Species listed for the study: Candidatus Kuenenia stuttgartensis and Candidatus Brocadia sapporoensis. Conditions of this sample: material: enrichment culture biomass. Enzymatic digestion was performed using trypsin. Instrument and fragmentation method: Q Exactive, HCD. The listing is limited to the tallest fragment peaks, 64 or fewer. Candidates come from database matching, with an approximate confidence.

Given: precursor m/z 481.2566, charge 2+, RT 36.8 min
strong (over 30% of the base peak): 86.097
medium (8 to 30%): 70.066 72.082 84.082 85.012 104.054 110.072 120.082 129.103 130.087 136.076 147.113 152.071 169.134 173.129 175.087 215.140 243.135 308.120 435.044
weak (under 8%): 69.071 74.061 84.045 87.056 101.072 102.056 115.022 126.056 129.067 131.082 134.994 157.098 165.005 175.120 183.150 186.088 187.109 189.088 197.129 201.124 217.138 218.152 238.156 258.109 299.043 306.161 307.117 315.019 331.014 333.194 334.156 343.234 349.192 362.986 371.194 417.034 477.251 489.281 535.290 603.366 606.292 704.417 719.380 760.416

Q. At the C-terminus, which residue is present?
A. Lysine, symbol K.

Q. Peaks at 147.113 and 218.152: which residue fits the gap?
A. A difference of 71.039 is observed; it matches alanine (A), residue mass 71.037.

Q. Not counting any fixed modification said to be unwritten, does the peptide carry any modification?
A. No, none to report.

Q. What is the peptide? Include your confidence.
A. IEIEQMAK, 99%

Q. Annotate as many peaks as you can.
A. 84.05 = immonium E-H2O; 84.08 = immonium K-NH3; 86.10 = immonium L/I; 101.07 = immonium Q; 102.06 = immonium E; 104.05 = immonium M; 129.10 = y1-H2O; 130.09 = y1-NH3; 147.11 = y1; 201.12 = y2-NH3; 215.14 = a2; 218.15 = y2; 243.14 = b2; 349.19 = y3; 371.19 = internal-IEQ; 477.25 = y4; 606.29 = y5; 719.38 = y6